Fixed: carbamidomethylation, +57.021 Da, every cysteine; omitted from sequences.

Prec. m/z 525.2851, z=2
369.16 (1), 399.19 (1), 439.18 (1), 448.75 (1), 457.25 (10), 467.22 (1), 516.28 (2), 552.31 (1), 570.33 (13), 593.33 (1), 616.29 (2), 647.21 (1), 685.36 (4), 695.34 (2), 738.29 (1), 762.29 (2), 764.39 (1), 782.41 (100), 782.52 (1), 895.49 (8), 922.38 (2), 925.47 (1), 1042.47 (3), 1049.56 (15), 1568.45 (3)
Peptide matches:
  GPLPDLPGQR: firm, 99%
Modifications: none; Formula: C46H76N14O14; Calculated mass: 1048.5665 Da; Source protein: RRM domain-containing protein (PDIGIT_LOCUS14108, A0A9W4UUE4); Position in protein: 178-187; Neutral mass: 1048.556 Da
Ions assigned: 457.25: y4; 516.28: precursor-H2O^2+; 570.33: y5; 593.33: b6; 685.36: y6; 764.39: y7-H2O; 782.41: y7; 895.49: y8; 1049.56: precursor

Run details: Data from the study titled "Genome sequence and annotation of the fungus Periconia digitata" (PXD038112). Source species: Periconia digitata. Enzyme used for proteolysis: trypsin. Instrument = timsTOF Pro.